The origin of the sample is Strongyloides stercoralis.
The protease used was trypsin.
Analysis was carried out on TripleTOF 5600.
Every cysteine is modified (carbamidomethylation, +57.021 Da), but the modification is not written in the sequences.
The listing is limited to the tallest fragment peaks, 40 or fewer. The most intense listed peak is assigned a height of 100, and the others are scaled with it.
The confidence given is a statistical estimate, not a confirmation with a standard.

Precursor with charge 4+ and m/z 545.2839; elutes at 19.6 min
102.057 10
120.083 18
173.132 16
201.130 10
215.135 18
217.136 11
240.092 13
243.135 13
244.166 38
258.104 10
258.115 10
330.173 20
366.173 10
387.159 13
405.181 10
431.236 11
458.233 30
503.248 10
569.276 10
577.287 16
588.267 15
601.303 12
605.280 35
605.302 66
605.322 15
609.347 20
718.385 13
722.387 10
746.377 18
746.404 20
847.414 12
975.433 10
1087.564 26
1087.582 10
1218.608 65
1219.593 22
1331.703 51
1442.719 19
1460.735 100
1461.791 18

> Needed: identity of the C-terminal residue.
Lysine, symbol K.

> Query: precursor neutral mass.
2177.106 Da. Working: subtract the proton mass 1.00728 from the m/z, then multiply by 4.

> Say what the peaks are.
m/z 244.166: y2 +PK
m/z 609.347: y5 +LDH
m/z 746.404: y6 +H
m/z 1087.564: y9 +NNL
m/z 1218.608: y10 +M
m/z 1331.703: y11 +I
m/z 1460.735: y12 +E
m/z 330.173: b3 +SLE
m/z 458.233: b4 +Q
m/z 605.302: b5 +F
m/z 718.385: b6 +I
m/z 847.414: b7 +E
m/z 601.303: y10-17^2
m/z 1442.719: y12-18
m/z 588.267: b5-17
m/z 173.132: a2
m/z 243.135: internal LE
m/z 405.181: internal EQF
m/z 102.057: E immonium
m/z 120.083: F immonium

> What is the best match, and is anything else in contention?
SLEQFIEIMNNLHLDHPK
Probability correct: 99%